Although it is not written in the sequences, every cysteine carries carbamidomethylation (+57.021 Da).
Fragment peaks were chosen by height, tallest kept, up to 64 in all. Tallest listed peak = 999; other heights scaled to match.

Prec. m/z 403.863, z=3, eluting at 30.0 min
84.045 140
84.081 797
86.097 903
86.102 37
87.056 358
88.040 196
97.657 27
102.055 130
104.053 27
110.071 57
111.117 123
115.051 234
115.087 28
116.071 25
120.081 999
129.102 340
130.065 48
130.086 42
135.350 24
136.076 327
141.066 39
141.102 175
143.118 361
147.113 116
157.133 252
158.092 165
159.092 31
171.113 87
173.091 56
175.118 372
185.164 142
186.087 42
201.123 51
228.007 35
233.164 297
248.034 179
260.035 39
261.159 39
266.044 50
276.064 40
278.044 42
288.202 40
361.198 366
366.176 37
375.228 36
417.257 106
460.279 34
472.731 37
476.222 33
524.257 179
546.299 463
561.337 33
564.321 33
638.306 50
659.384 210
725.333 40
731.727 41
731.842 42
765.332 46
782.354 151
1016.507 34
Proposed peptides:
* NAK[GG]GSNYWR (secure)
PTMs: a diglycine remnant of ubiquitin on K3 | Intensity explained: 22%
Peak labels: 87.056: a1 | 136.076: imm Y | 158.092: a2 | 159.092: imm W | 175.118: y1 | 186.087: b2 | 361.198: y2 | 524.257: y3 | 638.306: y4 | 725.333: y5 | 765.332: y6-17 | 782.354: y6

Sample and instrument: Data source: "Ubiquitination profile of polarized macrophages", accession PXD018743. The sample derives from Mus musculus. The sample: material: macrophages; treatment: interleukin-4; extract: K-ε-GG ubiquitin remnant peptide enrichment. Protein digestion was performed with trypsin. For these measurements the instrument was Q Exactive and fragmentation was done by HCD.